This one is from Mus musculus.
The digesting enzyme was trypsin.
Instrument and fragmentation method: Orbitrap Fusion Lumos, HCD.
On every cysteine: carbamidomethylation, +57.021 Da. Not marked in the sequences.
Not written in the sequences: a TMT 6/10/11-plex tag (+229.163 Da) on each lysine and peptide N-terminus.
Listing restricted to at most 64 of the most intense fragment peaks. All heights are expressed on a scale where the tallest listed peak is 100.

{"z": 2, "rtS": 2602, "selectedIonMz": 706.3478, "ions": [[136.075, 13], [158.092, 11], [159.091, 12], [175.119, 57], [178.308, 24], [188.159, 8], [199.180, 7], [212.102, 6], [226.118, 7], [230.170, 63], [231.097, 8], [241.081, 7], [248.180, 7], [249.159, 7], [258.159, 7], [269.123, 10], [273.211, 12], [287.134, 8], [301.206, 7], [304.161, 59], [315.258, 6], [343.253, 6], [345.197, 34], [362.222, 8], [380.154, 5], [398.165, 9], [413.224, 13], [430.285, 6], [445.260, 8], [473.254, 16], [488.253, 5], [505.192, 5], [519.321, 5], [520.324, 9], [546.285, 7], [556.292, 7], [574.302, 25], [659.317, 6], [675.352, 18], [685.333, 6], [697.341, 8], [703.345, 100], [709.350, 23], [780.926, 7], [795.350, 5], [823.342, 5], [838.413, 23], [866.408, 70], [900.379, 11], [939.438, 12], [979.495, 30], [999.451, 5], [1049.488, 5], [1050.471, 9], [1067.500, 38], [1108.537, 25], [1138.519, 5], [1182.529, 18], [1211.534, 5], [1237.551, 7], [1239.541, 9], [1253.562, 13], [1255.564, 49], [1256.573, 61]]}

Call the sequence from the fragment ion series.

Neutral precursor mass: 1410.681 Da, from m/z 706.3478 at charge 2+.

Reading the y ions from the C-terminus, with water plus a proton (19.018) as the start:
y1 175.119: +156.101 = R
y2 304.161: +129.042 = E
y4 546.285: +242.124 = a gap that may be E + L/I (this step gives no order)
y5 709.350: +163.065 = Y
y7 939.438: +230.088 = a gap that may be E + T (this step gives no order)
y8 1067.500: +128.062 = Q
Difference between MH+ and the last y ion: 344.19 = D with the terminal +229.16

From the N-terminus, the b series, with one proton (1.007) as its origin:
b1 345.197: +344.190 = D with the terminal +229.16
b2 473.254: +128.057 = Q
b3 574.302: +101.048 = T
b4 703.345: +129.043 = E
b5 866.408: +163.063 = Y
b6 979.495: +113.087 = L/I
b7 1108.537: +129.042 = E
MH+ - H2O - last b ion: 285.14 = a gap that may be E + R, or V + W (this step gives no order)

The match is the peptide DQTEYLEER. Its calculated mass is 1410.683 Da. The masses do not tell L from I, so that choice is not read from the ladders.

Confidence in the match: 99%
Peaks accounted for:
175.119,y1
304.161,y2
546.285,y4
709.350,y5
939.438,y7
1067.500,y8
345.197,b1
473.254,b2
574.302,b3
703.345,b4
866.408,b5
979.495,b6
1108.537,b7
158.092,y1-NH3
287.134,y2-NH3
1049.488,y8-H2O
1050.471,y8-NH3
556.292,b3-H2O
685.333,b4-H2O
445.260,a2
675.352,a4
838.413,a5
697.341,p-H2O(2+)
231.097,internal-TE
136.075,Y immonium
230.170,tag ion